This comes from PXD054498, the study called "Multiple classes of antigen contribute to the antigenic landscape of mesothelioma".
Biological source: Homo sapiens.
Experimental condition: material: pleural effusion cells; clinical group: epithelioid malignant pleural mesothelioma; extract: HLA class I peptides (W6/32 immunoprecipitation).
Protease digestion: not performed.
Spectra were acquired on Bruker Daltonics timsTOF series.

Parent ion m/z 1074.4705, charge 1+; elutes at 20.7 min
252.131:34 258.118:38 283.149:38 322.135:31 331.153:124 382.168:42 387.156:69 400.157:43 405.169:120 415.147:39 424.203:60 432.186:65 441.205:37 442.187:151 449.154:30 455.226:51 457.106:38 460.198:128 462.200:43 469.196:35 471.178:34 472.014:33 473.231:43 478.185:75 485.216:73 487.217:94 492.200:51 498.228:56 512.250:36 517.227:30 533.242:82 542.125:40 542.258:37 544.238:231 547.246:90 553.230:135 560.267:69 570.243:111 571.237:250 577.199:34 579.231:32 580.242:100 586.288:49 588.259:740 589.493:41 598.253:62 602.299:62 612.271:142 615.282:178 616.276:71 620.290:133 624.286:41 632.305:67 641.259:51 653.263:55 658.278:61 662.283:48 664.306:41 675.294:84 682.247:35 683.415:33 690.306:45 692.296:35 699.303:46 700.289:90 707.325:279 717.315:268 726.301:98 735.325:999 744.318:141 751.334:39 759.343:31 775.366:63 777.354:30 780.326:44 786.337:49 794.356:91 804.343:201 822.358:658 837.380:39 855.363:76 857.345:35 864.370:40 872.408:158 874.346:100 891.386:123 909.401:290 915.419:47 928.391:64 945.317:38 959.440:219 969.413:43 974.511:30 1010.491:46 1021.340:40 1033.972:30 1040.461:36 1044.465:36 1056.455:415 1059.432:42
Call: DSKEQFSSF
Match confidence: almost certain, 99%
Molecular formula: C47H67N11O18 | Theoretical neutral mass: 1073.4666 Da | Explained intensity: 60% | Cleavages seen: 8 of 8 | Protein match: Polycomb group protein ASXL1 (ASXL1, Q8IXJ9) | Location: 1230-1238 | Organism: Homo sapiens
Matched peaks: 735.325 (b6), 588.259 (b5), 822.358 (b7), 1056.455 (precursor-H2O), 909.401 (b8), 707.325 (a6), 717.315 (b6-H2O), 571.237 (b5-NH3), 959.440 (y8), 804.343 (b7-H2O), 615.282 (y5), 872.408 (y7), 442.187 (b4-H2O), 744.318 (y6), 460.198 (b4), 891.386 (b8-H2O), 405.169 (int. EQF), 570.243 (b5-H2O), 726.301 (y6-H2O), 487.217 (y4), 794.356 (a7), 616.276 (y5 iso1), 560.267 (a5), 598.253 (y5-NH3), 492.200 (int. EQFS), 473.231 (int. SKEQ), 322.135 (y3-H2O)